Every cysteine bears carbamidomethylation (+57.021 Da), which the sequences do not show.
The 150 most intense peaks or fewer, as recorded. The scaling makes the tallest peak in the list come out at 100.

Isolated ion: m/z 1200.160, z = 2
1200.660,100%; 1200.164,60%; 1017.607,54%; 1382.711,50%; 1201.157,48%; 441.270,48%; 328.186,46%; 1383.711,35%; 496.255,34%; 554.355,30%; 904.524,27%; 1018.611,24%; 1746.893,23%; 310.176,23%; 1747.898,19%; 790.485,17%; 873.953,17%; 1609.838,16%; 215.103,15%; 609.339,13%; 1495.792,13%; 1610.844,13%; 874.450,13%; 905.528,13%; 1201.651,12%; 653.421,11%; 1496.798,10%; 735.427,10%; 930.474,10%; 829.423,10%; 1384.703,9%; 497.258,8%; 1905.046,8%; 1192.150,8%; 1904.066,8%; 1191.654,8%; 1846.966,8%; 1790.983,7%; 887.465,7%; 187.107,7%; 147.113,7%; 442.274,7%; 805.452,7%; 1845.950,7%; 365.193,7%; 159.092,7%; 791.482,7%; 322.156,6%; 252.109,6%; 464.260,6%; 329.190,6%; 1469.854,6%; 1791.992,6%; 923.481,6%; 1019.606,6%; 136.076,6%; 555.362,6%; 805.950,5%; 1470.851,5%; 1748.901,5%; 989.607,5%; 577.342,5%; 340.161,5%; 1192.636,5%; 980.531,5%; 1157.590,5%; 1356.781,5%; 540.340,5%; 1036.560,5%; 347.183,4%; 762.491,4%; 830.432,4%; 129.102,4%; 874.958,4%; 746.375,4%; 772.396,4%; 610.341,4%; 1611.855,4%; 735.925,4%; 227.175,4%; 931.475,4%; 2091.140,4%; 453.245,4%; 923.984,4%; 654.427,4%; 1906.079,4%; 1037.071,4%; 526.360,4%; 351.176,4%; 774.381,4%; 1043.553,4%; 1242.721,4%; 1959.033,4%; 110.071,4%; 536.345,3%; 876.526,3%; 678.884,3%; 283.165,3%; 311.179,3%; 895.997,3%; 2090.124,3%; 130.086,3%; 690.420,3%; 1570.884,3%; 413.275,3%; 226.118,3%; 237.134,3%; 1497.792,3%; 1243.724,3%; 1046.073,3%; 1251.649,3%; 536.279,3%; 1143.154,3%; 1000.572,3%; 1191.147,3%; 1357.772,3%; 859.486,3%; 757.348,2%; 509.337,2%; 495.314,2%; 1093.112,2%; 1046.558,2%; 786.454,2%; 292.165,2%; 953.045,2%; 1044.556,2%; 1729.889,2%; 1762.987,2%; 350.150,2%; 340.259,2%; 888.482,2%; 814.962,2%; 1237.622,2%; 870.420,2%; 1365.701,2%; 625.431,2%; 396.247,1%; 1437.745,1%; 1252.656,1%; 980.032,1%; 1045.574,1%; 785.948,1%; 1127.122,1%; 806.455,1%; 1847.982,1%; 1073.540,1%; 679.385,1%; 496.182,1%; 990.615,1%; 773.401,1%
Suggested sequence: DVLLLVHNLPQNLTGYIWYK - 0.99
Modified residues: none
Molecular formula: C115H175N27O29
Matched intensity: 92%
Bond coverage: 17 of 19
Measured neutral mass: 2398.305 Da
Order not fixed by the main ion series: D1-V2, P10-Q11
Identified fragments: 110.07: immonium H; 129.10: y1-H2O; 130.09: y1-NH3; 136.08: immonium Y; 147.11: y1; 159.09: immonium W; 187.11: a2; 215.10: b2; 226.12: int PQ; 227.18: int LL; 237.13: int VH; 252.11: int HN; 292.17: y2-H2O; 310.18: y2; 311.18: y2 M+1; 322.16: int WY-CO; 328.19: b3; 329.19: b3 M+1; 340.16: int PQN; 340.26: int LLL; 350.15: int WY; 351.18: int VHN; 365.19: int HNL; 413.28: a4; 441.27: b4; 442.27: b4 M+1; 453.25: int NLPQ; 464.26: int LVHN; 496.26: y3; 497.26: y3 M+1; 526.36: a5; 536.35: b5-H2O; 554.36: b5; 555.36: b5 M+1; 609.34: y4; 610.34: y4 M+1; 625.43: a6; 653.42: b6; 654.43: b6 M+1; 678.88: b12 2+; 679.39: b12 2+ M+1; 735.43: b13 2+; 735.93: b13 2+ M+1; 762.49: a7; 772.40: y5; 773.40: y5 M+1; 785.95: b14 2+; 786.45: b14 2+ M+1; 790.49: b7; 791.48: b7 M+1; 805.45: b15-H2O 2+; 805.95: b15-H2O 2+ M+1; 806.46: b15-H2O 2+ M+2; 829.42: y6; 830.43: y6 M+1; 873.95: y14 2+; 874.45: y14 2+ M+1; 874.96: y14 2+ M+2; 876.53: a8; 896.00: b16 2+; 904.52: b8; 905.53: b8 M+1; 923.48: y15 2+; 923.98: y15 2+ M+1; 930.47: y7; 931.48: y7 M+1; 980.03: y16 2+; 989.61: a9; 990.62: a9 M+1; 1000.57: b9-NH3; 1017.61: b9; 1018.61: b9 M+1; 1019.61: b9 M+2; 1036.56: y17 2+; 1037.07: y17 2+ M+1; 1043.55: y8; 1044.56: y8 M+1; 1045.57: b18 2+; 1046.07: b18 2+ M+1; 1093.11: y18 2+; 1157.59: y9; 1191.15: prec-H2O 2+; 1191.65: prec-NH3 2+; 1192.15: prec-NH3 2+ M+1; 1200.16: prec 2+; 1200.66: prec 2+ M+1; 1201.16: prec 2+ M+2; 1201.65: prec 2+ M+3; 1242.72: b11; 1243.72: b11 M+1; 1382.71: y11; 1383.71: y11 M+1; 1384.70: y11 M+2; 1469.85: b13; 1470.85: b13 M+1; 1495.79: y12; 1496.80: y12 M+1; 1497.79: y12 M+2; 1570.88: b14; 1609.84: y13; 1610.84: y13 M+1; 1611.86: y13 M+2; 1746.89: y14; 1747.90: y14 M+1; 1748.90: y14 M+2; 1762.99: a16; 1790.98: b16; 1791.99: b16 M+1; 1845.95: y15; 1846.97: y15 M+1; 1847.98: y15 M+2; 1904.07: b17; 1959.03: y16; 2090.12: b18; 2091.14: b18 M+1

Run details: The sample is from Homo sapiens. Enzyme used for proteolysis: trypsin. The experiment used HCD for fragmentation.